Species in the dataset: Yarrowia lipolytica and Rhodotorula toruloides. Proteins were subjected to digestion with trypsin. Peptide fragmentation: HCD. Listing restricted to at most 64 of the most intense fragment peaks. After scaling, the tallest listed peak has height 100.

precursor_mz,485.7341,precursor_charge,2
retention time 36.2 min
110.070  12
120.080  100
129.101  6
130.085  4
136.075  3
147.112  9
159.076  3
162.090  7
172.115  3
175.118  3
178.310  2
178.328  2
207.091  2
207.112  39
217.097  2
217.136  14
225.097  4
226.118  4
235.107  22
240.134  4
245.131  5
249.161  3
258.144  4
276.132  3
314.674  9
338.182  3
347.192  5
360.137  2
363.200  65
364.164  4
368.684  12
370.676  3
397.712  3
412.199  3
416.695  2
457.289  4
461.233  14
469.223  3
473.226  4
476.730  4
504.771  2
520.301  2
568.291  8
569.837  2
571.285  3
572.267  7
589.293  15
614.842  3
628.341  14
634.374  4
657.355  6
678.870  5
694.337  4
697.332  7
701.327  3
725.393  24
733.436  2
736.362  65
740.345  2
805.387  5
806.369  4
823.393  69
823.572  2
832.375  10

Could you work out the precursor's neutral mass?
By the relation M = (m/z − 1.00728) × 2, M is 969.454 Da.

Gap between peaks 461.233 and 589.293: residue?
The residue matching the gap of 128.060 is glutamine (Q), residue mass 128.059.

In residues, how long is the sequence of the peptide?
Residues: 8.

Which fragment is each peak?
120.08 is imm(F), 129.10 is y1-18, 130.09 is y1-17, 147.11 is y1, 207.11 is a2, 217.10 is b2-18, 235.11 is b2, 258.14 is y2-18, 276.13 is int. FQ, 347.19 is y3, 364.16 is b3-18, 368.68 is y6^2, 412.20 is y7^2, 461.23 is y4, 476.73 is parent-18^2, 571.29 is y5-18, 572.27 is y5-17, 589.29 is y5, 736.36 is y6, 805.39 is y7-18, 806.37 is y7-17, 823.39 is y7

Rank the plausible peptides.
FSFQNAEK [near certain]

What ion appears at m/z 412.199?
m/z 412.199: y7^2, the last 7 residues (SFQNAEK), charge 2+.